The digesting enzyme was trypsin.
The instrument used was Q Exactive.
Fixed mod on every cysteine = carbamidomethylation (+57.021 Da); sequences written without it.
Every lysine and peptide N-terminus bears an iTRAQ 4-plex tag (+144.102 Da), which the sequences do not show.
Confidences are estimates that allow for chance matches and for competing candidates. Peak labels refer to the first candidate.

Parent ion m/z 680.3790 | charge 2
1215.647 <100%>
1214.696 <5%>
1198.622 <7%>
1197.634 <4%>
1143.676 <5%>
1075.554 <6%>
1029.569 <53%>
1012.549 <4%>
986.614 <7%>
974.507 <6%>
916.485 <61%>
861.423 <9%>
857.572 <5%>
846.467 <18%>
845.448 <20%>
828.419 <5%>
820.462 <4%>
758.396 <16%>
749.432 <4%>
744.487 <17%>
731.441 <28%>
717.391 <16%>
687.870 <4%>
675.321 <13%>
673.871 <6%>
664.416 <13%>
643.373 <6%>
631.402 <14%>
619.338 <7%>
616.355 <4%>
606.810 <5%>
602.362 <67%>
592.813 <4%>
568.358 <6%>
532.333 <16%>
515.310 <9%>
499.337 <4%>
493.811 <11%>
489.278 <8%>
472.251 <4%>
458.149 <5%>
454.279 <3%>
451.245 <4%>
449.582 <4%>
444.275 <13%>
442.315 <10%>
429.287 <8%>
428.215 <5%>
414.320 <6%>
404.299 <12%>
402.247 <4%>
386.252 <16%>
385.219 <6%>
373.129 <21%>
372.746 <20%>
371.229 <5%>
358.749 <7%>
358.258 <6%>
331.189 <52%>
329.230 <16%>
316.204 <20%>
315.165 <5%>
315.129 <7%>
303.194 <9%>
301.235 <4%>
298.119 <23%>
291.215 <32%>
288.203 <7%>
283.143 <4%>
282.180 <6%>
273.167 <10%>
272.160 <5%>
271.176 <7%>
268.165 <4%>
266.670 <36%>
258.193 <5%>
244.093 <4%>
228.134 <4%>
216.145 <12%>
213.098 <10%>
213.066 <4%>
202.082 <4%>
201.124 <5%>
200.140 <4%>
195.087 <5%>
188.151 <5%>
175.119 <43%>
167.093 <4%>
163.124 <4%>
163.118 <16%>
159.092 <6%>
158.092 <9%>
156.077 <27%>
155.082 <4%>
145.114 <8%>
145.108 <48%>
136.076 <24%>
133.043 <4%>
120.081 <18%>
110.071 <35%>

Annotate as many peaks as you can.
145.108 -> whole tag, 158.092 -> y1-NH3, 159.092 -> imm(W), 175.119 -> y1, 271.176 -> y2-NH3, 288.203 -> y2, 303.194 -> a1, 315.129 -> int AQD, 315.165 -> int LSN, 331.189 -> b1, 385.219 -> y3-NH3, 402.247 -> y3, 428.215 -> int IAQD, 444.275 -> b2, 472.251 -> y4-NH3, 489.278 -> y4, 515.310 -> b3, 602.362 -> y5, 643.373 -> b4, 717.391 -> y6, 758.396 -> b5, 828.419 -> y7-NH3, 845.448 -> y7, 916.485 -> y8, 1012.549 -> y9-NH3, 1029.569 -> y9

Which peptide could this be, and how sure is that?
WIAQDLSNLR (99%)

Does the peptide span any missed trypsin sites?
No site was missed.

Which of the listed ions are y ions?
y1, y2, y3, y4, y5, y6, y7, y8 and y9.